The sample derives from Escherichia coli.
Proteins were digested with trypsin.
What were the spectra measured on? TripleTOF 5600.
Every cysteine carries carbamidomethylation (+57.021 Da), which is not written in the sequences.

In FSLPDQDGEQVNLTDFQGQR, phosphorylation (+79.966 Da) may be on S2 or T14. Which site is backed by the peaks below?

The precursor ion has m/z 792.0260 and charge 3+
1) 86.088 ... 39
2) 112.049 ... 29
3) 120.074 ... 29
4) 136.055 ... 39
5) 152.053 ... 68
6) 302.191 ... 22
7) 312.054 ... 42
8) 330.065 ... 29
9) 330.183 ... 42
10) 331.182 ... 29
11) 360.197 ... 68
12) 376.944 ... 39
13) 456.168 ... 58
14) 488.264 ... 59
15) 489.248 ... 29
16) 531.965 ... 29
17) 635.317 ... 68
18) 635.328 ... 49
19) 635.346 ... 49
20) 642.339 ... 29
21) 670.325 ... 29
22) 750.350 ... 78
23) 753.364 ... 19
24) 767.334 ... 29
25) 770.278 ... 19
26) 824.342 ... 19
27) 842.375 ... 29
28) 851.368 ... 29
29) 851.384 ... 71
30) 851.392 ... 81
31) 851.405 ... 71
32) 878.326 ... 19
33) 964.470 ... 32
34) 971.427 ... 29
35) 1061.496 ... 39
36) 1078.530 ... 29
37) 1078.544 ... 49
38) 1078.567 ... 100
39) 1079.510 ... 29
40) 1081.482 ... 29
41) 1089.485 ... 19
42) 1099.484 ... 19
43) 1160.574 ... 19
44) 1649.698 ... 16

The modified residue is S2: FS[+79.9663]LPDQDGEQVNLTDFQGQR. On the basis of y7 at 851.405, y8 at 964.470 and y9 at 1078.530, the site that fits is S2, not T14.

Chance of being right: 99%
Assignments:
mz,ion
330.18,b3-H3PO4
360.20,y3
488.26,y4
635.33,y5
670.33,b6-H3PO4
750.35,y6
842.38,b8-H3PO4
851.41,y7
964.47,y8
971.43,b9-H3PO4
1061.50,y9-NH3
1078.53,y9
1099.48,b10-H3PO4
1160.57,y10-NH3